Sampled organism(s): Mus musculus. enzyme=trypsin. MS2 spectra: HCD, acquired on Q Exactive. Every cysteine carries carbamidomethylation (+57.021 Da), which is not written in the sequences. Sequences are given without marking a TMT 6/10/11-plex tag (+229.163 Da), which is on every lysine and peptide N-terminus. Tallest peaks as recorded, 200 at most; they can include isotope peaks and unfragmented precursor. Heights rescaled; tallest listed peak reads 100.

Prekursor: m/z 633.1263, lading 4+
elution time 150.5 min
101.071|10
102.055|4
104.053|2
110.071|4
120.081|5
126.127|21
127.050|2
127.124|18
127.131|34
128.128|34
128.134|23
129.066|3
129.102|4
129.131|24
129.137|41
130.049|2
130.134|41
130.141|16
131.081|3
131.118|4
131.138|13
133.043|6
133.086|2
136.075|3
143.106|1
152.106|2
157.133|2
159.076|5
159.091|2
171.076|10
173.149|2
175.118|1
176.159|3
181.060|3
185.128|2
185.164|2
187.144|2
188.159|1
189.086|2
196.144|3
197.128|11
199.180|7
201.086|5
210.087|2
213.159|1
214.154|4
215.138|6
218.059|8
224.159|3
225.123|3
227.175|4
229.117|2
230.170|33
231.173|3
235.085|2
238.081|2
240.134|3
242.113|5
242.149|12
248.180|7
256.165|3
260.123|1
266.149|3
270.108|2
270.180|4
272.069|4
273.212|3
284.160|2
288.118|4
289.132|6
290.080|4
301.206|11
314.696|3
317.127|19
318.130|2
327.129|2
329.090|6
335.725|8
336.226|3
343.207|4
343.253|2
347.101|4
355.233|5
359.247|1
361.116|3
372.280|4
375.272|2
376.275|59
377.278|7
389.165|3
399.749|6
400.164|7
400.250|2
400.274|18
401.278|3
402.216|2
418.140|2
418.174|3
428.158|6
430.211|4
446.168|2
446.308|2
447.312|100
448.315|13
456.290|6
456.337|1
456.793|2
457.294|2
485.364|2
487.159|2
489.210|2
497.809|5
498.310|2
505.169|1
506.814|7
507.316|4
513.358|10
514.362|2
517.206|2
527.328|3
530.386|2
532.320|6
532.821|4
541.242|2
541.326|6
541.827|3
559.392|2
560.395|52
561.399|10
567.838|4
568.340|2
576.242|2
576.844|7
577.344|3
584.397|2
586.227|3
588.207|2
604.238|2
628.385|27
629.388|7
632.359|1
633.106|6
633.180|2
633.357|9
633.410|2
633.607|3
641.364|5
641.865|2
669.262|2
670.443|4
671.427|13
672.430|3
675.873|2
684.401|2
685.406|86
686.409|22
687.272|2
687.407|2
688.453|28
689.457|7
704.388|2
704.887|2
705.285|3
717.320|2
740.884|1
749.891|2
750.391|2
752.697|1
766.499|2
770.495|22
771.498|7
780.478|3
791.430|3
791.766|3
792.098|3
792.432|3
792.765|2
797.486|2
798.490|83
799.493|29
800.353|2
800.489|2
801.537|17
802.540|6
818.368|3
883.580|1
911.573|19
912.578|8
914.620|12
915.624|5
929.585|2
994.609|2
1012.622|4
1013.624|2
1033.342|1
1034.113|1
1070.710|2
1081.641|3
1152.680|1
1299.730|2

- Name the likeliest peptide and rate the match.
  AVLDGLLTSAECGVLLQLAK 90%

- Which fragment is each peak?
  447.312 [y2+], 685.406 [b5+], 798.490 [b6+], 376.275 [y1+], 560.395 [y3+], 130.134 [reporter], 129.137 [reporter], 128.128 [reporter], 127.131 [reporter], 230.170 [whole tag], 799.493 [b6+ M+1], 688.453 [y4+], 628.385 [b4+], 129.131 [reporter], 128.134 [reporter], 686.409 [b5+ M+1], 770.495 [a6+], 126.127 [reporter], 317.127 [int CGV], 911.573 [b7+], 400.274 [b2+], 127.124 [reporter], 801.537 [y5+], 130.141 [reporter], 671.427 [y4-NH3+], 131.138 [reporter], 448.315 [y2+ M+1], 242.149 [int LQ], 914.620 [y6+], 301.206 [b1+], 197.128 [int LT-H2O], 561.399 [y3+ M+1], 513.358 [b3+], 101.071 [imm(Q)], 171.076 [int TS-H2O], 218.059 [int CG], 912.578 [b7+ M+1], 771.498 [a6+ M+1], 689.457 [y4+ M+1], 377.278 [y1+ M+1], 629.388 [b4+ M+1], 199.180 [int LL-CO], 133.043 [imm(C(cam))], 215.138 [int LT], 329.090 [int ECG-H2O], 802.540 [y5+ M+1], 355.233 [int LLQ], 915.624 [y6+ M+1], 201.086 [int AE], 159.076 [int SA], 242.113 [int TSA-H2O], 227.175 [int LL], 102.055 [imm(E)], 347.101 [int ECG], 430.211 [int CGVL], 288.118 [int SAE], 270.180 [int GVL], 290.080 [int EC], 372.280 [a2+], 214.154 [int LQ-CO], 1012.622 [b8+], 670.443 [y4-H2O+], 272.069 [int EC-H2O], 131.081 [int SA-CO], 361.116 [int AEC], 224.159 [y2++], 273.212 [a1+], 231.173 [whole tag M+1], 401.278 [b2+ M+1], 389.165 [int TSAE], 780.478 [b6-H2O+], 672.430 [y4-NH3+ M+1], 1081.641 [b9-H2O+], 157.133 [int LA-CO], 446.168 [int ECGV], 1070.710 [y8+], 994.609 [b8-H2O+], 800.489 [b6+ M+2], 514.362 [b3+ M+1], 318.130 [int CGV M+1], 270.108 [int SAE-H2O], 687.407 [b5+ M+2], 418.140 [int AECG], 187.144 [int LT-CO], 1299.730 [b11+], 185.128 [int LA], 185.164 [int VL-CO], 229.117 [int LD], 189.086 [int TS], 1013.624 [b8+ M+1], 485.364 [a3+], 213.159 [int VL], 260.123 [int TSA], 359.247 [y1-NH3+], 883.580 [a7+], 1152.680 [b10-H2O+]